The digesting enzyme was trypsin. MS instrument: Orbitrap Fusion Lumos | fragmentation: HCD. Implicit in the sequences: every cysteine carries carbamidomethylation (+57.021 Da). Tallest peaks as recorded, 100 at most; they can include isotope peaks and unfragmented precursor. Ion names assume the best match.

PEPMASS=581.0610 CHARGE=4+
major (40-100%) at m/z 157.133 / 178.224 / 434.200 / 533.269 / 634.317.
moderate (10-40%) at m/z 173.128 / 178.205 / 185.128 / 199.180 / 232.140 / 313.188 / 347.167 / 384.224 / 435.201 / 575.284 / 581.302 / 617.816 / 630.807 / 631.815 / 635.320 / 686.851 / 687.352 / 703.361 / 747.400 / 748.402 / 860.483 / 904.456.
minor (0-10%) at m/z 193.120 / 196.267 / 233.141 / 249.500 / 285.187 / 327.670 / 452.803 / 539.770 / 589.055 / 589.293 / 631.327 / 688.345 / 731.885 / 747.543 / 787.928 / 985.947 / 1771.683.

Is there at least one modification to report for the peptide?
Yes, this peptide has a diglycine remnant of ubiquitin on K10.

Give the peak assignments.
y2 +GR	232.140
y3 +D	347.167
y4 +S	434.200
y5 +V	533.269
y6 +T	634.317
y7 +I	747.400
y8 +I	860.483
b2 +AL	185.128
b3 +Q	313.188
b4 +A	384.224
y15-17^2	904.456
a2	157.133
y2 isotope	233.141
y4 isotope	435.201
y6 isotope	635.320
y7 isotope	748.402

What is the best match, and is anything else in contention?
ALQALQQEHK(gg)AEIITVSDGR, probability 99%

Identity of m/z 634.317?
Peak at m/z 634.317, assigned y6: the last 6 residues (TVSDGR), charge 1+.

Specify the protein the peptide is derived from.
Vacuolar protein-sorting-associated protein 25 (VPS25, Q9BRG1), residues 152 to 171.